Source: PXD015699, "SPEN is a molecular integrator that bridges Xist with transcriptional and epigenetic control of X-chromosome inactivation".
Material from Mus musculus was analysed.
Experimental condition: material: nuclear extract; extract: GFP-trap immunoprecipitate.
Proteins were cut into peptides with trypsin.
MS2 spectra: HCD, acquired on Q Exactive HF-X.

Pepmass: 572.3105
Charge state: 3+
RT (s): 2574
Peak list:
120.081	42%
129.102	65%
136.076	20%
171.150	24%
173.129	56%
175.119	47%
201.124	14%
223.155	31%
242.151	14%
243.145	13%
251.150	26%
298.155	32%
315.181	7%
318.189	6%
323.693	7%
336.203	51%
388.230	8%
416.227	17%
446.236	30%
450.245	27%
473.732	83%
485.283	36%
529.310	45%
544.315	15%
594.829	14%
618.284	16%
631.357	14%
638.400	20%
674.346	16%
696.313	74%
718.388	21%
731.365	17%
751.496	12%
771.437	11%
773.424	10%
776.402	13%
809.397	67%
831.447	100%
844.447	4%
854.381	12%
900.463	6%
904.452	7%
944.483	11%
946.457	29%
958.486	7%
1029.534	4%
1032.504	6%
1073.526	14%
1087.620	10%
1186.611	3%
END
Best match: VRIFDSPEELPKER - secure, 99%
Elemental formula: C76H123N21O24
Share of listed intensity explained: 17%
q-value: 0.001
Protein: Nuclear pore complex protein Nup214 (Nup214, Q80U93)
Protein's organism: Mus musculus
Neutral mass: 1713.910 Da
Order taken from the database: V1-D5, P7-E8, P11-E13
Explained peaks: 120.08 -> b2-NH3(2+) | 175.12 -> y1 | 529.31 -> y4 | 631.36 -> b5 | 718.39 -> b6 | 771.44 -> y6 | 944.48 -> b8 | 1073.53 -> b9 | 1186.61 -> b10
Probable second peptide in the scan: VVHIMDFQR (2+), giving 336.20 -> b3 | 450.25 -> y3 | 696.31 -> y5 | 809.40 -> y6 | 946.46 -> y7